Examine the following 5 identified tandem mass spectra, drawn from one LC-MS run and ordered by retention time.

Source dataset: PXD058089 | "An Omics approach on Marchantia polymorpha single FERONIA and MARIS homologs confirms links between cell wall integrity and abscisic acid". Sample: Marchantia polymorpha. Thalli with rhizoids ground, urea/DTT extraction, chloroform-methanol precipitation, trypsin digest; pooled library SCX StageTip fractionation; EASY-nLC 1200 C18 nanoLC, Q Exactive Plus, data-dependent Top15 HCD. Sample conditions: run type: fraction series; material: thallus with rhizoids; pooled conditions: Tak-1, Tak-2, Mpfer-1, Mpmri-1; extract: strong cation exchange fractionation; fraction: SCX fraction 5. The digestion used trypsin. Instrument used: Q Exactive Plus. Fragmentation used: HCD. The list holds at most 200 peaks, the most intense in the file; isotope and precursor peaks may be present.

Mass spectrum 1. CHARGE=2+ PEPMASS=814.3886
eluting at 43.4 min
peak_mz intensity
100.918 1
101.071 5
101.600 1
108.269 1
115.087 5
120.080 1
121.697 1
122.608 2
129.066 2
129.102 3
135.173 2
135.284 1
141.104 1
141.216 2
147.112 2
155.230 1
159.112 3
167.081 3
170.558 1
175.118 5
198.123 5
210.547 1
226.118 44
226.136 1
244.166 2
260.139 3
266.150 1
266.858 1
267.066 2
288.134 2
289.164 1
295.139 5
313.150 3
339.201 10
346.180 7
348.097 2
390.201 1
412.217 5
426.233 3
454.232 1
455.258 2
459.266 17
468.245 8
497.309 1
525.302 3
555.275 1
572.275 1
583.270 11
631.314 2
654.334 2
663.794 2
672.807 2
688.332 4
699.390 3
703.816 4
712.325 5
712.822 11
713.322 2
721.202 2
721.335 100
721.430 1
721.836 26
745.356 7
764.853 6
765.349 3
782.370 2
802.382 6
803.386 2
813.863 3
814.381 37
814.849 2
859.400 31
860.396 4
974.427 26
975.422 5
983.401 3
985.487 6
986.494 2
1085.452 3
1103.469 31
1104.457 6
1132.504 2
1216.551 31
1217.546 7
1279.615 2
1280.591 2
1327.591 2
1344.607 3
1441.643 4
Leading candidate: VSPQLEDGGGGGDIGNR (very high, 99%)
Modified residues: none
Precursor error: +1.8 ppm
From protein: Uncharacterized protein (AXG93_2891s1480, A0A176WNF6)
Matched peaks:
y1	175.12
y2	289.16
y3	346.18
y4	459.27
y6	631.31
y7	688.33
y8	745.36
y9	802.38
y10	859.40
y11	974.43
y12	1103.47
y13	1216.55
y14	1344.61
y14++	672.81
y15++	721.34
y16++	764.85
b4	412.22
b5	525.30
y12-H2O	1085.45
y14-NH3	1327.59
y15-H2O++	712.33
y15-NH3++	712.82
b3-H2O	266.15
a2	159.11
a5	497.31
precursor++	814.38
int. PQ-CO	198.12
int. PQ	226.12
int. SPQ-H2O	295.14
int. SPQ	313.15
int. PQL	339.20
int. SPQL	426.23
int. PQLE	468.25
int. PQLED	583.27
immonium Q	101.07
y15-NH3++ isotope	713.32
y15++ isotope	721.84
y16++ isotope	765.35
y9 isotope	803.39
y10 isotope	860.40
y11 isotope	975.42
y13 isotope	1217.55

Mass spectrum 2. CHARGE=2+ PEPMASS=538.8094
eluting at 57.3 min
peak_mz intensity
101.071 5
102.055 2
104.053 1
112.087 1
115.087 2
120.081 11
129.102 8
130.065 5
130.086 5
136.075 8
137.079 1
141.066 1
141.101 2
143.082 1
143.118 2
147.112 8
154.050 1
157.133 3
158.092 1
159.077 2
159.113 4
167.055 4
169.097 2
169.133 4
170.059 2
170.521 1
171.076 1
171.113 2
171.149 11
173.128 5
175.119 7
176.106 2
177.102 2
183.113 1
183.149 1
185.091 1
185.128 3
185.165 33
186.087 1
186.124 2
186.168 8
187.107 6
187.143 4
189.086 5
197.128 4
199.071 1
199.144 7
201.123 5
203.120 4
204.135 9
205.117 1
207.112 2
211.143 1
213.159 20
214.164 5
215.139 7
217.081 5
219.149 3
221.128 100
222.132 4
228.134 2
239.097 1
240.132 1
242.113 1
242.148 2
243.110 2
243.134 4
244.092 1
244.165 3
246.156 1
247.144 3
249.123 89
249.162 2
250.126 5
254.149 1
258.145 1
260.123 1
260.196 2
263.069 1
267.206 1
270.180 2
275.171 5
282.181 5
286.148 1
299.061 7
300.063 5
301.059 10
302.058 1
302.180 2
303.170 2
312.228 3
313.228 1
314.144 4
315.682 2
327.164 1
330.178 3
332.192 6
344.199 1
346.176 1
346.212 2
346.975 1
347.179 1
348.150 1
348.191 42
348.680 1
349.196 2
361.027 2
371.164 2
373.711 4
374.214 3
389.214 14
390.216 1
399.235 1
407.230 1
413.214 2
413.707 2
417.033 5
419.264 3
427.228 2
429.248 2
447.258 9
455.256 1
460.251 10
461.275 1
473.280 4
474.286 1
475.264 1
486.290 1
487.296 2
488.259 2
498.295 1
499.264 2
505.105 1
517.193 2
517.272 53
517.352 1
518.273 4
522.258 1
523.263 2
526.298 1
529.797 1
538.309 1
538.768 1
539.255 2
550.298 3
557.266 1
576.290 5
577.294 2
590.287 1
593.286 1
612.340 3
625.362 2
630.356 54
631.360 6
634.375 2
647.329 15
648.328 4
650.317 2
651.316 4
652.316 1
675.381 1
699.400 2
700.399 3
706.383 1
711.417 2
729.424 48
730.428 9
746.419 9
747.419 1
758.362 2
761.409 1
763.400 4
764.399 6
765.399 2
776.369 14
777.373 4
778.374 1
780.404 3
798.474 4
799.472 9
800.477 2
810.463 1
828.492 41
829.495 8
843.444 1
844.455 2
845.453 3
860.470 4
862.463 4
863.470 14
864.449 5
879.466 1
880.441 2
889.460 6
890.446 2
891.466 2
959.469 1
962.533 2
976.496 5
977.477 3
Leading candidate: TFVVIGAGGAGK (very high, 99%)
Modified residues: none
Precursor error: +1.5 ppm
Matched peaks:
y1	147.11
y2	204.14
y3	275.17
y4	332.19
y5	389.21
y6	460.25
y7	517.27
y8	630.36
y8++	315.68
y9	729.42
y10	828.49
b2	249.12
b3	348.19
b4	447.26
y1-H2O	129.10
y1-NH3	130.09
y2-H2O	186.12
y2-NH3	187.11
y3-NH3	258.15
b3-H2O	330.18
b4-H2O	429.25
a2	221.13
a4	419.26
precursor-H2O++	529.80
int. IG-CO	143.12
int. IG	171.11
int. VV-CO	171.15
int. VI-CO	185.17
int. GAG	186.09
int. VV	199.14
int. VI	213.16
int. FV-CO	219.15
int. IGA	242.15
int. GAGG	243.11
int. FV	247.14
int. VIG	270.18
int. VVI	312.23
int. FVV	346.21
immonium F	120.08
int. VI-CO isotope	186.17
int. VI isotope	214.16
a2 isotope	222.13
b2 isotope	250.13
int. VVI isotope	313.23
b3 isotope	349.20
y5 isotope	390.22
y7 isotope	518.27
y8 isotope	631.36
y9 isotope	730.43
y10 isotope	829.50

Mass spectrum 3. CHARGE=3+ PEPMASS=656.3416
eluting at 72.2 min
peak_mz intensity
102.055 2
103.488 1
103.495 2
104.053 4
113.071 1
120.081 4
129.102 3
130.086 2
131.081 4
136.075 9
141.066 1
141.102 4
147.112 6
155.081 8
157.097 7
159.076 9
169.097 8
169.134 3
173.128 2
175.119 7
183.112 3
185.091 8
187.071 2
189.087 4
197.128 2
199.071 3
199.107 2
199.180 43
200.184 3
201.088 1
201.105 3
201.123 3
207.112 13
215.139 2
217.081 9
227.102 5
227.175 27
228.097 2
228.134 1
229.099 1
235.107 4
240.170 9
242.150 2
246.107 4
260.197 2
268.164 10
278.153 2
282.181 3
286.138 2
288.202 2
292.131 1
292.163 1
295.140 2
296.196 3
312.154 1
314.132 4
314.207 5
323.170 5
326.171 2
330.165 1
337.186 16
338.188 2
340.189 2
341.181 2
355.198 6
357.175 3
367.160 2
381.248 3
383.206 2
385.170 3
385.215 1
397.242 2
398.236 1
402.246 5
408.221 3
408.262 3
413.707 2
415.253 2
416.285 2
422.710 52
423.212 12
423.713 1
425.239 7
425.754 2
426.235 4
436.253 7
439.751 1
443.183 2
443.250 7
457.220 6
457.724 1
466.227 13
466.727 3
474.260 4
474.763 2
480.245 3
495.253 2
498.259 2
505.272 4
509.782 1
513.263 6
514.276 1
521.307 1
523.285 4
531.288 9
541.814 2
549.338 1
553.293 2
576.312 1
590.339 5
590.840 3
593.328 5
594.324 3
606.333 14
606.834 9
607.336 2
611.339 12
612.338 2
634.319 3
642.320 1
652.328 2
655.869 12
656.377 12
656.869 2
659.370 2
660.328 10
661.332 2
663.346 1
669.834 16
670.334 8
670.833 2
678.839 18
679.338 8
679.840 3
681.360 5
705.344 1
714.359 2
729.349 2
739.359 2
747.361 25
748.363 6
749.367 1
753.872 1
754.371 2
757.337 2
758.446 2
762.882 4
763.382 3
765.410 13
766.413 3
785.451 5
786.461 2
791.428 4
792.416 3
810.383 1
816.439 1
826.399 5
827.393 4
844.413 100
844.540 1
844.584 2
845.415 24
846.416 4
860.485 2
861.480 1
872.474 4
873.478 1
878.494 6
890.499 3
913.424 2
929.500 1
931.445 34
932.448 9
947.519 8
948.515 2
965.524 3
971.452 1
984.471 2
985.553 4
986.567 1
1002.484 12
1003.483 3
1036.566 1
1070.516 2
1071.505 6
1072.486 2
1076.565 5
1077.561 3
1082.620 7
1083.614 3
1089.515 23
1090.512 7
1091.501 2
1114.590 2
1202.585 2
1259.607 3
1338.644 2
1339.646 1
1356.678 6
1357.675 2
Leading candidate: LLSEPAPGISASPSEENLR (very high, 99%)
Modified residues: none
Precursor error: +1.1 ppm
From protein: UBC core domain-containing protein (Mp_7g05230, A0AAF6BWC3)
Matched peaks:
y1	175.12
y2	288.20
y3	402.25
y4	531.29
y5	660.33
y6	747.36
y7	844.41
y7++	422.71
y8	931.45
y8++	466.23
y9	1002.48
y10	1089.52
y12	1259.61
y13	1356.68
y13++	678.84
y14++	714.36
y15++	762.88
b2	227.18
b3	314.21
b4	443.25
b6	611.34
b8	765.41
b9	878.49
b10	965.52
b11	1036.57
y3-NH3	385.22
y5-H2O	642.32
y6-H2O	729.35
y7-H2O	826.40
y7-H2O++	413.71
y8-H2O++	457.22
y9-H2O	984.47
y10-H2O	1071.51
y10-NH3	1072.49
y13-H2O++	669.83
y15-H2O++	753.87
y15-NH3++	754.37
b3-H2O	296.20
b4-H2O	425.24
b6-H2O	593.33
b9-H2O	860.49
b10-H2O	947.52
a2	199.18
a4	415.25
int. SA-CO	131.08
int. SA-H2O	141.07
int. PA-CO	141.10
int. PG	155.08
int. SP-CO	157.10
int. SA	159.08
int. PA	169.10
int. LS-CO	173.13
int. LS-H2O	183.11
int. SP	185.09
int. SE-CO	189.09
int. SE-H2O	199.07
int. EP-CO	199.11
int. LS	201.12
int. SE	217.08
int. EP	227.10
int. SAS-H2O	228.10
int. NL	228.13
int. SAS	246.11
int. PGI	268.16
int. LSE-H2O	312.15
int. SEP	314.13
int. PAPG	323.17
int. LSE	330.17
int. PGIS	355.20
int. ENL	357.18
int. SEPA	385.17
int. PGISA	426.24
int. PAPGI	436.25
int. PGISAS	513.26
int. PAPGIS	523.29
immonium E	102.06
a2 isotope	200.18
y7++ isotope	423.21
y7++ 2nd isotope	423.71
y8-H2O++ isotope	457.72
y8++ isotope	466.73
b6 isotope	612.34
y5 isotope	661.33
y13-H2O++ isotope	670.33
y13-H2O++ 2nd isotope	670.83
y13++ isotope	679.34
y13++ 2nd isotope	679.84
y6 isotope	748.36
y6 2nd isotope	749.37
y15++ isotope	763.38
b8 isotope	766.41
y7 isotope	845.42
y7 2nd isotope	846.42
y8 isotope	932.45
b10-H2O isotope	948.52
y9 isotope	1003.48
y10 isotope	1090.51
y13 isotope	1357.68

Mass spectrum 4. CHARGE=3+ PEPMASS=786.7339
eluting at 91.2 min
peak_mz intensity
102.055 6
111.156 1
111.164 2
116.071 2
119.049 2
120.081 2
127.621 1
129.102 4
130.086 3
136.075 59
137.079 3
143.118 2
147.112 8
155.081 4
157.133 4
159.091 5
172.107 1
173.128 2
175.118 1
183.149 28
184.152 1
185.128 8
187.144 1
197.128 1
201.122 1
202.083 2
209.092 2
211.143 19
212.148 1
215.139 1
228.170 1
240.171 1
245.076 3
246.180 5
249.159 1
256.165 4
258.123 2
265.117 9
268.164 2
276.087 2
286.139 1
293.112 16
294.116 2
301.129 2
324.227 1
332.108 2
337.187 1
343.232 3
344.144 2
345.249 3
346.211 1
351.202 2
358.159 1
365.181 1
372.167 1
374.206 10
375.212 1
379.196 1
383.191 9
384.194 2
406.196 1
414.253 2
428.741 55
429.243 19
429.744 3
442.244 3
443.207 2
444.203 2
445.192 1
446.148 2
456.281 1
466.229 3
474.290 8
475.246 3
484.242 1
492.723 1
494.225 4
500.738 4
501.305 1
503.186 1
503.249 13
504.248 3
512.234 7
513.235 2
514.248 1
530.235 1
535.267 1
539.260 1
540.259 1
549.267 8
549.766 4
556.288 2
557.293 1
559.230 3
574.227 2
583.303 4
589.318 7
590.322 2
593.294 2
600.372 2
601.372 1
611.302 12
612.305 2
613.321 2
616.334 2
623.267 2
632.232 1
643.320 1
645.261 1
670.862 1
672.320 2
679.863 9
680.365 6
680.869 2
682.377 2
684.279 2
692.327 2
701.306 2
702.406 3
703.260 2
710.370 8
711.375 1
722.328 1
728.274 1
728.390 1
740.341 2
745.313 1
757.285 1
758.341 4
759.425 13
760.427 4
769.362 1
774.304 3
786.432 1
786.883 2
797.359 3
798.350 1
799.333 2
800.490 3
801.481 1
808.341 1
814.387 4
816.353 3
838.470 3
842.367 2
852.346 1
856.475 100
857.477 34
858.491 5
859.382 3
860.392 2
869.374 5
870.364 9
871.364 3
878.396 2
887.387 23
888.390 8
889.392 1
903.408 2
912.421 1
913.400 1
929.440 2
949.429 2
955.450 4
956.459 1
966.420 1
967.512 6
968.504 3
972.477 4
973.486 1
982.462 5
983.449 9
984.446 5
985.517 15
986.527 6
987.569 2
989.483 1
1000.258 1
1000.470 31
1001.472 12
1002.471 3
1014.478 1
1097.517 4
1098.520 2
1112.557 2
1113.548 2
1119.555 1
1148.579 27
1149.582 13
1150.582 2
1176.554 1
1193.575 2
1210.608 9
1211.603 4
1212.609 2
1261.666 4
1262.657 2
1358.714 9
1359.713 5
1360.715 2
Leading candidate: IAAWNSDELPIYEPGLDEVVK (very high, 99%)
Modified residues: none
Precursor error: +0.3 ppm
Matched peaks:
y1	147.11
y2	246.18
y3	345.25
y3++	173.13
y4	474.29
y5	589.32
y6	702.41
y7	759.43
y8	856.48
y8++	428.74
y9	985.52
y10	1148.58
y11	1261.67
y12	1358.71
y12++	679.86
b2	185.13
b3	256.17
b4	442.24
b5	556.29
b6	643.32
b7	758.34
b8	887.39
b9	1000.47
b10	1097.52
b11	1210.61
y1-H2O	129.10
y1-NH3	130.09
y4-H2O	456.28
y8-H2O	838.47
y9-H2O	967.51
y12-H2O++	670.86
b5-NH3	539.26
b7-H2O	740.34
b8-H2O	869.37
b8-NH3	870.36
b9-H2O	982.46
b9-NH3	983.45
b11-NH3	1193.58
a2	157.13
a3	228.17
a9	972.48
int. PG	155.08
int. LP-CO	183.15
int. NS	202.08
int. LP	211.14
int. DE	245.08
int. AW	258.12
int. YE-CO	265.12
int. PGL	268.16
int. GLD	286.14
int. YE	293.11
int. WN	301.13
int. LPI	324.23
int. SDE	332.11
int. DEV	344.14
int. DEL	358.16
int. AWN	372.17
int. PIY	374.21
int. PGLD	383.19
int. IYE	406.20
int. SDEL	445.19
int. NSDE	446.15
int. WNSD	503.19
int. PIYE	503.25
int. PGLDE	512.23
int. PGLDEV	611.30
immonium E	102.06
immonium Y	136.08
immonium W	159.09
immonium Y isotope	137.08
int. LP-CO isotope	184.15
int. LP isotope	212.15
int. YE isotope	294.12
int. PIY isotope	375.21
int. PGLD isotope	384.19
y8++ isotope	429.24
y8++ 2nd isotope	429.74
int. PIYE isotope	504.25
int. PGLDE isotope	513.24
b5 isotope	557.29
y5 isotope	590.32
int. PGLDEV isotope	612.31
y12++ isotope	680.37
y12++ 2nd isotope	680.87
y7 isotope	760.43
y8 isotope	857.48
b8-NH3 isotope	871.36
b8 isotope	888.39
b8 2nd isotope	889.39
a9 isotope	973.49
b9-NH3 isotope	984.45
y9 isotope	986.53
b9 isotope	1001.47
b9 2nd isotope	1002.47
b10 isotope	1098.52
y10 isotope	1149.58
y10 2nd isotope	1150.58
b11 isotope	1211.60
b11 2nd isotope	1212.61
y12 isotope	1359.71
y12 2nd isotope	1360.72

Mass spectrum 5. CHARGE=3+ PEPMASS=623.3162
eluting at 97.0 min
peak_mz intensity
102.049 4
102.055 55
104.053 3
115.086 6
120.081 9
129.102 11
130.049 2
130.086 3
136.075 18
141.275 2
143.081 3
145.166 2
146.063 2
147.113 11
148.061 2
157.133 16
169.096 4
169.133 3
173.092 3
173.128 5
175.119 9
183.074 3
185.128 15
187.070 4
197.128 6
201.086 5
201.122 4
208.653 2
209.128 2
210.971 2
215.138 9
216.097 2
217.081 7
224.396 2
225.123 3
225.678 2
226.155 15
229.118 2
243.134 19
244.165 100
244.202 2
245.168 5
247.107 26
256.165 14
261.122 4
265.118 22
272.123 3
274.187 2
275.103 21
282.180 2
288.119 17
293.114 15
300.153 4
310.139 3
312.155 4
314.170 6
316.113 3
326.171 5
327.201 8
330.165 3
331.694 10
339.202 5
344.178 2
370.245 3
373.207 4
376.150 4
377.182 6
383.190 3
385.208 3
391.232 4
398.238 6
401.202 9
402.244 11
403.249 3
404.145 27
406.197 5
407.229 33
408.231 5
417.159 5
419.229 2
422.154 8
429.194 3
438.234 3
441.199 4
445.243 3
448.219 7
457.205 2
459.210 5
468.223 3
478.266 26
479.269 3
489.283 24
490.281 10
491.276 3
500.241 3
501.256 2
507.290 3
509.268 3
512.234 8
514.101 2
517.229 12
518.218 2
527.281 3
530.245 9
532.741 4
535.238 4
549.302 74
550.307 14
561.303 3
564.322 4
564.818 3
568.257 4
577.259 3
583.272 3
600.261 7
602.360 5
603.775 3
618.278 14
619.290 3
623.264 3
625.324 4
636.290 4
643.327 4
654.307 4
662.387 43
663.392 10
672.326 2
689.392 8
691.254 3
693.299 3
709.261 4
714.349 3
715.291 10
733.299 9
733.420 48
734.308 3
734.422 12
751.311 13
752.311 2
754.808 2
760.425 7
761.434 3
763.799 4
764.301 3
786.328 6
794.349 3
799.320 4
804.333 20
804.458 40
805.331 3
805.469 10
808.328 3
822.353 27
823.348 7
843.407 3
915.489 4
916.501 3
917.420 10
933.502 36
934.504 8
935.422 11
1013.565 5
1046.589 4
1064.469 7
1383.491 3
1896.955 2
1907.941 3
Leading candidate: EYELTDALEAAIAAYPK (very high, 99%)
Modified residues: none
Precursor error: +0.9 ppm
Matched peaks:
y1	147.11
y2	244.17
y3	407.23
y4	478.27
y5	549.30
y6	662.39
y6++	331.69
y7	733.42
y8	804.46
y9	933.50
y10	1046.59
b2	293.11
b3	422.15
b4	535.24
b5	636.29
b6	751.31
b7	822.35
b8	935.42
b9	1064.47
y1-H2O	129.10
y1-NH3	130.09
y2-H2O	226.16
y9-H2O	915.49
b2-H2O	275.10
b3-H2O	404.15
b4-H2O	517.23
b5-H2O	618.28
b6-H2O	733.30
b7-H2O	804.33
b8-H2O	917.42
a1	102.06
a2	265.12
int. AA-CO	115.09
int. AA	143.08
int. AL-CO	157.13
int. EA-CO	173.09
int. EA-H2O	183.07
int. AL	185.13
int. DA	187.07
int. LT-H2O	197.13
int. EA	201.09
int. LT	215.14
int. TD	217.08
int. EL-H2O	225.12
int. EL	243.13
int. AAI	256.17
int. YP	261.12
int. EAA	272.12
int. TDA	288.12
int. DAL	300.15
int. LTD-H2O	312.16
int. ALE	314.17
int. ELT-H2O	326.17
int. AAIA	327.20
int. LTD	330.17
int. ELT	344.18
int. ALEA	385.21
int. LTDA	401.20
int. YEL	406.20
int. IAAY	419.23
int. DALE	429.19
int. ELTD	459.21
immonium Y	136.08
y2 isotope	245.17
y3 isotope	408.23
y4 isotope	479.27
y5 isotope	550.31
y6 isotope	663.39
b6-H2O isotope	734.31
y7 isotope	734.42
b6 isotope	752.31
b7-H2O isotope	805.33
y9-H2O isotope	916.50
y9 isotope	934.50